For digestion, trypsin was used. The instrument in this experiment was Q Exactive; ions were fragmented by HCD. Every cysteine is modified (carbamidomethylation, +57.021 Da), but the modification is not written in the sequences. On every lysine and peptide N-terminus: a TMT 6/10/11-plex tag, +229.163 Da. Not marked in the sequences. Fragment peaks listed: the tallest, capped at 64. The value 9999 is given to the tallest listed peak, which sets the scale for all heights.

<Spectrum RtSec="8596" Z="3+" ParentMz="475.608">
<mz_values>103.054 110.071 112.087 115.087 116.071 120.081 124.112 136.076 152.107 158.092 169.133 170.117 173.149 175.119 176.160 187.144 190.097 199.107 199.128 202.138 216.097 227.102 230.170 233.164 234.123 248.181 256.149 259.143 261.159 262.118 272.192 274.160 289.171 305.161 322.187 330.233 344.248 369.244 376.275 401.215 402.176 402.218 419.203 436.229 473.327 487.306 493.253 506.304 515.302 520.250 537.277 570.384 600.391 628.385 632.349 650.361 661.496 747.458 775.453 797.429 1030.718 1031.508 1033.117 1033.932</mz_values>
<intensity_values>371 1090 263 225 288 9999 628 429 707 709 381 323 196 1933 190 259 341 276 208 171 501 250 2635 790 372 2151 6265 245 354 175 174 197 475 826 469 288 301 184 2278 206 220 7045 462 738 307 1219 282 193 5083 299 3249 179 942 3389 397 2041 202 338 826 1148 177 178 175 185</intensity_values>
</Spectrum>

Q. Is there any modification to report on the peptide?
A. No, none.

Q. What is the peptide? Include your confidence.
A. {"GDLLFLTNFR": "99%"}

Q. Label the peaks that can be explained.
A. 120.081 [imm. F], 402.218 [b2], 515.302 [b3], 628.385 [b4], 537.277 [y4], 230.170 [cleaved tag], 650.361 [y5], 175.119 [y1], 487.306 [a3], 797.429 [y6], 600.391 [a4], 305.161 [y2-NH3], 775.453 [b5], 233.164 [internal-LF-CO], 436.229 [y3], 158.092 [y1-NH3], 216.097 [internal-TN], 322.187 [y2], 419.203 [y3-NH3], 632.349 [y5-H2O], 234.123 [internal-NF-CO], 261.159 [internal-LF], 747.458 [a5], 520.250 [y4-NH3], 112.087 [imm. R-NH3], 262.118 [internal-NF]

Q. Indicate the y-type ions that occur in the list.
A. y1, y2, y3, y4, y5 and y6.

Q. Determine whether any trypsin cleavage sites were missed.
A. None were missed.